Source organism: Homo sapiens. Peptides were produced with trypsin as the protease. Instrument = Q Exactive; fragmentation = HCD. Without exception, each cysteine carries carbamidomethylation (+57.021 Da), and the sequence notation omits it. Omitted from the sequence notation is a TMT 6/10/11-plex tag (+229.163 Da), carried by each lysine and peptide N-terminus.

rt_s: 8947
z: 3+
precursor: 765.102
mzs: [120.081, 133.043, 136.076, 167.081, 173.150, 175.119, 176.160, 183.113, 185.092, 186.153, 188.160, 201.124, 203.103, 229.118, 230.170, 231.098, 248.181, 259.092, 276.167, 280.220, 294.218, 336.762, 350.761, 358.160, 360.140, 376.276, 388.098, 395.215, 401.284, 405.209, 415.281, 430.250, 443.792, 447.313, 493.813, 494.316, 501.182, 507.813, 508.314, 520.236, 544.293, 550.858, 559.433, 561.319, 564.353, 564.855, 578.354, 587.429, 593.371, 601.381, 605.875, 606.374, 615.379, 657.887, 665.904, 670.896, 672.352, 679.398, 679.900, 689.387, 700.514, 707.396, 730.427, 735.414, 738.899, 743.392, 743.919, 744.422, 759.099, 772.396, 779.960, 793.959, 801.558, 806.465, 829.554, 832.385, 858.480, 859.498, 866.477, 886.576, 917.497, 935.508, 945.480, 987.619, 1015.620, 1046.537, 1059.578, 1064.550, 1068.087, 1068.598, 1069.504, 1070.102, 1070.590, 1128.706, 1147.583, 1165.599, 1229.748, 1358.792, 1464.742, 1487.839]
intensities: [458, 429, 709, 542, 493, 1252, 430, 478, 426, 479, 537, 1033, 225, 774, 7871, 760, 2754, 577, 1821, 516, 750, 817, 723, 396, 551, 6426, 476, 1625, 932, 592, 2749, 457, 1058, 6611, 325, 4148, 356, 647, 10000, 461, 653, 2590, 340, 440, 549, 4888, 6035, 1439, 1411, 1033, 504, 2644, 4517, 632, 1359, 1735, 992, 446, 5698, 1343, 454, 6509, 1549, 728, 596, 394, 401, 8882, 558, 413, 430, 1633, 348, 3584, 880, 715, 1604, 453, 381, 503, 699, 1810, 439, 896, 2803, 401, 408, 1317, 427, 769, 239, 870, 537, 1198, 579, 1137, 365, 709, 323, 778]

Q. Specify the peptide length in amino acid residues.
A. Residue count: 14.

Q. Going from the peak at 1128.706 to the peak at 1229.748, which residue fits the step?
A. The observed gap, 101.042, agrees with the residue mass of threonine (T), 101.048.

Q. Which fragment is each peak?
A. 201.124 (int EV-CO), 203.103 (int TE-CO), 229.118 (int EV), 230.170 (tag ion), 231.098 (int TE), 259.092 (int EE), 294.218 (b1++), 350.761 (b2++), 358.160 (int EEV), 360.140 (int TEE), 376.276 (y1), 415.281 (b3++), 443.792 (b4++), 447.313 (y2), 508.314 (b5++), 559.433 (a1), 564.855 (b6++), 578.354 (y3), 587.429 (b1), 606.374 (b7-H2O++), 615.379 (b7++), 670.896 (b8-H2O++), 679.900 (b8++), 689.387 (y4-H2O), 700.514 (b2), 707.396 (y4), 735.414 (b9-H2O++), 744.422 (b9++), 759.099 (parent-H2O+++), 793.959 (b10++), 801.558 (a3), 806.465 (y5), 829.554 (b3), 858.480 (b11++), 886.576 (b4), 917.497 (y6-H2O), 935.508 (y6), 987.619 (a5), 1015.620 (b5), 1046.537 (y7-H2O), 1064.550 (y7), 1128.706 (b6), 1147.583 (y8-H2O), 1165.599 (y8), 1229.748 (b7), 1358.792 (b8), 1464.742 (y11), 1487.839 (b9)

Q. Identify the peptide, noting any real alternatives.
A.
1. KLEGELTEEVEMAK | 0.99

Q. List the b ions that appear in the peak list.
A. b1, b2, b3, b4, b5, b6, b7, b8, b9, b10 and b11.